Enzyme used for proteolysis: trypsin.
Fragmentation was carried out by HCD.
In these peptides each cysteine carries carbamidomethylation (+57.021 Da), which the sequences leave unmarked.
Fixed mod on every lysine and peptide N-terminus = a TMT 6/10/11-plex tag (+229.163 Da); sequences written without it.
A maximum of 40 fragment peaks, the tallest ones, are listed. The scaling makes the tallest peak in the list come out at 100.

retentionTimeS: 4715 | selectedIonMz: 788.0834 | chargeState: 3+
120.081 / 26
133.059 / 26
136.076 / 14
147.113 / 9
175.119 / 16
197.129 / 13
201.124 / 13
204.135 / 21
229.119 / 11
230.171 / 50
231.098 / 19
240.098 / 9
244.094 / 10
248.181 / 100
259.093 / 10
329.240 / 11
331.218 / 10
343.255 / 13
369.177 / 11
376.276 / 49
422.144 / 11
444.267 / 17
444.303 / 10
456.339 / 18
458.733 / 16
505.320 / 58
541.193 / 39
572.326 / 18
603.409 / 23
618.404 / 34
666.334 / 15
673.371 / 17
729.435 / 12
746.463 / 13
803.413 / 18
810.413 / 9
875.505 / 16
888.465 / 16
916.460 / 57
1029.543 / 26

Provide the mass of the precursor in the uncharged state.
Take the m/z, subtract 1.00728, multiply what remains by 3, and you get 2361.228 Da.

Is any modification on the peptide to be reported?
None to report.

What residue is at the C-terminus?
Lysine, K.

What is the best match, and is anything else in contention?
VDQTNELTEEVEQLEK
Chance of being right: 99%
Not ruled out: none in contention

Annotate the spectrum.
{"376.276": "y1 +K", "505.320": "y2 +E", "618.404": "y3 +L", "746.463": "y4 +Q", "875.505": "y5 +E", "329.240": "b1 +V", "444.267": "b2 +D", "572.326": "b3 +Q", "673.371": "b4 +T", "916.460": "b6 +NE", "1029.543": "b7 +L", "729.435": "y4-NH3", "888.465": "a6", "230.171": "tag ion"}